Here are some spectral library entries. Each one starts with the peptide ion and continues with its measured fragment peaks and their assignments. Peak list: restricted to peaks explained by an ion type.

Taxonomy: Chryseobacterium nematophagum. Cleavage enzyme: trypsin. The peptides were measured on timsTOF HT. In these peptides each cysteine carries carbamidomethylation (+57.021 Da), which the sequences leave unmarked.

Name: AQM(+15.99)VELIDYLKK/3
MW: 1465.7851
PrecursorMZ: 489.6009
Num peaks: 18
275.212 9 y2
324.693 12 y5-H2O(2+)
347.140 6 b3
388.291 19 y3
471.251 6 internal ELID
520.281 8 internal DYLK
551.360 13 y4
575.253 33 b5
634.358 17 y10(2+)
648.370 20 y5-H2O
649.344 7 y5-NH3
666.382 100 y5
670.331 12 b6-H2O
688.342 25 b6
761.459 8 y6-H2O
779.466 78 y6
892.545 19 y7
1021.598 25 y8
Confidence in the match: almost certain